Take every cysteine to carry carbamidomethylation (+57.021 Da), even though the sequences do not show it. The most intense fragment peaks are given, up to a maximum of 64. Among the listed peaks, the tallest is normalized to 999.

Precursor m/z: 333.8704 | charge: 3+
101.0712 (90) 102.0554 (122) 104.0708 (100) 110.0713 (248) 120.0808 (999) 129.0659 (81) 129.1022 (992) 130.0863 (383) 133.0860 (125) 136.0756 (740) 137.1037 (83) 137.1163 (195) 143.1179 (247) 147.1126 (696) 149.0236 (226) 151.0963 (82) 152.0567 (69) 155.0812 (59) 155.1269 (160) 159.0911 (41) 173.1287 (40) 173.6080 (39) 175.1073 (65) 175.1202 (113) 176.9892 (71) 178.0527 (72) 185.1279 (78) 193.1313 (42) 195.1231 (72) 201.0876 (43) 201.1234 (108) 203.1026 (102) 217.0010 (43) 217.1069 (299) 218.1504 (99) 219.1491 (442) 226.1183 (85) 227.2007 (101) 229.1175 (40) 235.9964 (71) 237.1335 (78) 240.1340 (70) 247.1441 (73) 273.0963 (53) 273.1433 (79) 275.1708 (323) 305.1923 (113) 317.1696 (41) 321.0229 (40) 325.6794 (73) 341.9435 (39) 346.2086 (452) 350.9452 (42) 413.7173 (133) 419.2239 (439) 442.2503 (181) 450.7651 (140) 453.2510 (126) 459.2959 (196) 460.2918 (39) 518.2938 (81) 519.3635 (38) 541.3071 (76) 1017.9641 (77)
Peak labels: 147.1126 -> y1 +K, 218.1504 -> y2 +A, 275.1708 -> y3 +G, 346.2086 -> y4 +A, 173.6080 -> y4^2, 459.2959 -> y5 +L, 450.7651 -> y9^2, 541.3071 -> b5, 129.1022 -> y1-H2O, 130.0863 -> y1-NH3, 201.1234 -> y2-NH3, 442.2503 -> y9-NH3^2, 101.0712 -> imm Q
Call: VKNAQLAGAK (prob. 99%)
Modified residues: none | Precursor error: +2.1 ppm | Share of listed intensity explained: 35% | Backbone bonds with an ion: 6 of 9 | From protein: Glutamate carboxypeptidase 2 (FOLH1, Q04609) | Species: Homo sapiens | Precursor neutral mass: 998.589 Da

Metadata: The biological material was derived from Homo sapiens. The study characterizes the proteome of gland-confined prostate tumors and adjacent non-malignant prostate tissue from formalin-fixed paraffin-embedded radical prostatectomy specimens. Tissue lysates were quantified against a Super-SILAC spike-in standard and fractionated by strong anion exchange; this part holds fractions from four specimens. Recorded for this sample: material: prostate tissue (FFPE); method: Super-SILAC spike-in, Q Exactive; extract: whole cell protein extract, FASP, SAX fractionated. Digest: trypsin. Fragmentation type: HCD.